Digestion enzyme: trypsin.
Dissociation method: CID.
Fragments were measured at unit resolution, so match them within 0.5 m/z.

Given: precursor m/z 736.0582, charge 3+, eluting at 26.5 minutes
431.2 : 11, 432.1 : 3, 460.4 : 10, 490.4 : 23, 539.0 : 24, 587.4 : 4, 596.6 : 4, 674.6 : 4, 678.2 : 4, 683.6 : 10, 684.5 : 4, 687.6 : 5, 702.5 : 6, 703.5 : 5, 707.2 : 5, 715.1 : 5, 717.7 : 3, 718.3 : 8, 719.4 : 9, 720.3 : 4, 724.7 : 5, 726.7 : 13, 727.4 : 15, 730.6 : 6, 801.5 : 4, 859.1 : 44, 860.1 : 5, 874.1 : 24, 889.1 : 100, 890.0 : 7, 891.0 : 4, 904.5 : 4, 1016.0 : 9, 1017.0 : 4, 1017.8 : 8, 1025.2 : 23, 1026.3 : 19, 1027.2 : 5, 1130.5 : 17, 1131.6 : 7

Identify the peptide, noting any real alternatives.
[TMT6plex]-TEPNSQEDK[TMT6plex]NDGGK[TMT6plex] (confident, 98%)

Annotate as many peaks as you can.
y3+ 490.4
y5+ 719.4
y6++ 539.0
y7++ 596.6
y12++ 874.1
b2+ 460.4
b8+ 1130.5
b10++ 801.5
b11++ 859.1
y5-NH3+ 702.5
y5+ isotope 720.3
b8+ isotope 1131.6

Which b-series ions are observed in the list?
b2, b8, b10 and b11.

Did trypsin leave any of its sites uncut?
Count: 1. Location: after K9.